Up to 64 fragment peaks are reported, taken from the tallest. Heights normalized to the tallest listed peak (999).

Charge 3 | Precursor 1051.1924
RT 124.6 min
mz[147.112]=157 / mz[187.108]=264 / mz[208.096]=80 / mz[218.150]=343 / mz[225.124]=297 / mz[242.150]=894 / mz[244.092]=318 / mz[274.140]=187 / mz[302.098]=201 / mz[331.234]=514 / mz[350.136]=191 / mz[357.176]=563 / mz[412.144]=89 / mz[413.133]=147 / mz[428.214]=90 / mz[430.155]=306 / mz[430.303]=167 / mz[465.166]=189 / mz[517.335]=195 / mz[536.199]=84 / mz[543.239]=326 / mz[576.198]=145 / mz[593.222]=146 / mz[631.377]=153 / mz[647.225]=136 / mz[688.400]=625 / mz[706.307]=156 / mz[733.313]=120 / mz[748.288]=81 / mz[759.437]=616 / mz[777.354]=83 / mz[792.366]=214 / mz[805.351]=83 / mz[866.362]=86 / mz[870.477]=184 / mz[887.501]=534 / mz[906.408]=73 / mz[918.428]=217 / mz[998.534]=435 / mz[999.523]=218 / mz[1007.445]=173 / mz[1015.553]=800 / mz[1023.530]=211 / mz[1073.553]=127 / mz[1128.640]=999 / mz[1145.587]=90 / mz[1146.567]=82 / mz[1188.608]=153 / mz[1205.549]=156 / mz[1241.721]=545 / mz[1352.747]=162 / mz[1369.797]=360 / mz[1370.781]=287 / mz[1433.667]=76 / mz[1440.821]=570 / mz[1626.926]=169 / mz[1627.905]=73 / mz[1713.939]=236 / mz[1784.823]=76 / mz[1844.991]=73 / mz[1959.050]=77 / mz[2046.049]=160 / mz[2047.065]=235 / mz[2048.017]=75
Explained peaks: 147.112 (y1+ +K), 218.150 (y2+ +A), 331.234 (y3+ +L), 430.303 (y4+ +V), 517.335 (y5+ +S), 631.377 (y6+ +N), 688.400 (y7+ +G), 759.437 (y8+ +A), 887.501 (y9+ +Q), 1015.553 (y10+ +Q), 1128.640 (y11+ +I), 1241.721 (y12+ +I), 1369.797 (y13+ +Q), 1440.821 (y14+ +A), 1626.926 (y15+ +K[Carboxymethyl]), 1713.939 (y16+ +S), 1844.991 (y17+ +M), 1959.050 (y18+ +N), 2046.049 (y19+ +S), 1023.530 (y19++), 242.150 (b2+ +IQ), 357.176 (b3+ +D), 428.214 (b4+ +A), 543.239 (b5+ +D), 706.307 (b6+ +Y), 1007.445 (b9+ +ATE), 870.477 (y9-NH3+), 998.534 (y10-NH3+), 1352.747 (y13-NH3+), 225.124 (b2-NH3+), 187.108 (VS internal), 244.092 (QD internal), 274.140 (SK[Carboxymethyl] internal), 302.098 (DAD internal), 350.136 (ADY internal), 430.155 (QDAD internal), 2047.065 (y19+ 13C)
Assignment: IQDADYATEVSNMSK[Carboxymethyl]AQIIQQAGNSVLAK 75%
Precursor neutral mass: 3150.555 Da

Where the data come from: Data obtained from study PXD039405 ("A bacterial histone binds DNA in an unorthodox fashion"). For digestion, trypsin was used. Dissociation method: HCD.